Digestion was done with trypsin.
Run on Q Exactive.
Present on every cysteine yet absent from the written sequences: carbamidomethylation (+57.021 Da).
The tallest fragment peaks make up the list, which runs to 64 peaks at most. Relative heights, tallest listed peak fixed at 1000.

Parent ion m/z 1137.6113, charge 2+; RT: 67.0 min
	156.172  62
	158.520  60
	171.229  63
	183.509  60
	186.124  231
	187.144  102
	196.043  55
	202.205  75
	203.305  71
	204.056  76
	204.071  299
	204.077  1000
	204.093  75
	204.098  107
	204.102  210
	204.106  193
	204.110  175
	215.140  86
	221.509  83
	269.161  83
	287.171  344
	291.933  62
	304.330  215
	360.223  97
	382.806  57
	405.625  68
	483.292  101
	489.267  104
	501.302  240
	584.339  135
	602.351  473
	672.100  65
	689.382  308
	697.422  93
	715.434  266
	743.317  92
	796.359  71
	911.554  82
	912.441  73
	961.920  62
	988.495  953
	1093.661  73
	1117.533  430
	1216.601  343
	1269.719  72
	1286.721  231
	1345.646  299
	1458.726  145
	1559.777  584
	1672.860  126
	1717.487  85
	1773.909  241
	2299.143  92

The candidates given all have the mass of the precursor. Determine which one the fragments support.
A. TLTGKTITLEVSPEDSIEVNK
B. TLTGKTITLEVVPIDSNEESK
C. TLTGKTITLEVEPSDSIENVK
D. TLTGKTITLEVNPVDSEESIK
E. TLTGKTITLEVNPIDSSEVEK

C fits best. Series b and y, matched ions: 14 for A, 11 for B, 16 for C, 11 for D and 11 for E.

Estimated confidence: secure, 99%
Peak assignments: y9 988.495, y14 1559.777, b6 602.351, y10 1117.533, internal TGK 287.171, y11 1216.601, y6 689.382, y12 1345.646, b7 715.434, y16 1773.909, b5 501.302, internal GK 186.124, b12 1286.721, y13 1458.726, b6-H2O 584.339, b16 1672.860, y4 489.267, a2 187.144, b5-H2O 483.292, y3 360.223, b7-H2O 697.422, b2 215.140, internal TGK-H2O 269.161, b9-H2O 911.554